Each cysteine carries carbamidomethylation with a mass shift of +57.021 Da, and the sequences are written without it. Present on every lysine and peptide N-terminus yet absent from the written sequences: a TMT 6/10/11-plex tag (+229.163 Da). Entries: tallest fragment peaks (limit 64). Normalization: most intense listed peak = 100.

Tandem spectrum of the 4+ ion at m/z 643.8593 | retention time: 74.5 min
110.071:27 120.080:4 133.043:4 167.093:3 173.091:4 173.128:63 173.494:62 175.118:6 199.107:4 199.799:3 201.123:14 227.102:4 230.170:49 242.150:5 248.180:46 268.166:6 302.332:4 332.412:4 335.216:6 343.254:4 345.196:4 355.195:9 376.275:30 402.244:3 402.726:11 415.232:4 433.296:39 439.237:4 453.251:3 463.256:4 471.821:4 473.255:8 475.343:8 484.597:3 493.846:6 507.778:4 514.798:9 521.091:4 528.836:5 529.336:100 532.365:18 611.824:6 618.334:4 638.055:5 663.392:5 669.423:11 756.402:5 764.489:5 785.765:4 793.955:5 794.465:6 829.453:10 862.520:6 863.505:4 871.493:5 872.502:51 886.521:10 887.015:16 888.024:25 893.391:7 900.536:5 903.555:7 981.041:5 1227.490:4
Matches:
- TVATLQGEGLSVTGTVCHVGK (confidence 90%)
Modifications: only the fixed ones; Chemical formula: C105[13C]8H192N28[15N]2O35S; Monoisotopic mass: 2571.4096 Da; Precursor error: -0.6 ppm; Matched intensity: 25%; Backbone bonds with an ion: 6 of 20; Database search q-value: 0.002; Neutral mass: 2571.408 Da; Residues whose order the peaks leave open: T1-G7, E8-V16
Peak identities: {"y1": 376.28, "y2": 433.30, "y3": 532.37, "y4": 669.42, "y4(2+)": 335.22, "y5": 829.45, "y5(2+)": 415.23, "b7": 900.54, "Imm-H": 110.07, "Imm-C(cam)": 133.04, "whole tag": 230.17}

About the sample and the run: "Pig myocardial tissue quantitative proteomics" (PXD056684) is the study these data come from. Species of origin: Sus scrofa domesticus. The study asks how low cumulative doses of doxorubicin affect the myocardium of pigs with pre-existing left ventricular pressure overload from aortic banding. Sixteen pigs were split into control, doxorubicin, banding and banding plus doxorubicin groups, and the heart tissue was analysed by TMT10plex quantitative proteomics, with groups mixed within each multiplex run. The sample: strain: Large White; material: myocardial tissue. Protein cleavage by trypsin. Spectra were recorded on Orbitrap Fusion using HCD fragmentation.